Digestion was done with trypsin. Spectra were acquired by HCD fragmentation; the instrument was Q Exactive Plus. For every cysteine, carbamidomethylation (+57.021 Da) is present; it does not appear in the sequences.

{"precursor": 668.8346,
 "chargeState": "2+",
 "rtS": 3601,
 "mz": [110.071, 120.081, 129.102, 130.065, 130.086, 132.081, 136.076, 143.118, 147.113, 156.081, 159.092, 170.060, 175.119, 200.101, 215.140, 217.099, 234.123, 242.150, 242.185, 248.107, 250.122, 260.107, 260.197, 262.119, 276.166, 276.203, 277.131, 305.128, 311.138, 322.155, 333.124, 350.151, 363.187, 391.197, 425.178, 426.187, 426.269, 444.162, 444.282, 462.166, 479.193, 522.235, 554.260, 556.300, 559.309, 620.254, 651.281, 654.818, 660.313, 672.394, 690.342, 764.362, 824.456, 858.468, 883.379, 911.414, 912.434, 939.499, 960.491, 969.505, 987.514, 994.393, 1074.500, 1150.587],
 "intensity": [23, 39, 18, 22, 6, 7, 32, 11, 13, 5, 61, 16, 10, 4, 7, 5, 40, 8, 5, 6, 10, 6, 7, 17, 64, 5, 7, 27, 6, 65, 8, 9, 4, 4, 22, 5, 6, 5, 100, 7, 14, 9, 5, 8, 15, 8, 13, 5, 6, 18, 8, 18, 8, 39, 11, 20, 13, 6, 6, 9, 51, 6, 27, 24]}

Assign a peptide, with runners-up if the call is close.
WYEWLDPSIK, 0.99

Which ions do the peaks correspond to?
129.10 (y1-H2O), 130.09 (y1-NH3), 136.08 (imm(Y)), 147.11 (y1), 159.09 (imm(W)), 242.19 (y2-H2O), 260.20 (y2), 322.16 (a2), 350.15 (b2), 426.27 (y4-H2O), 444.28 (y4), 479.19 (b3), 559.31 (y5), 660.31 (parent-NH3++), 672.39 (y6), 858.47 (y7), 969.51 (y8-H2O), 987.51 (y8), 1150.59 (y9)

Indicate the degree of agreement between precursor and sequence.
Error in ppm: +3.5 (calculated m/z 668.8322).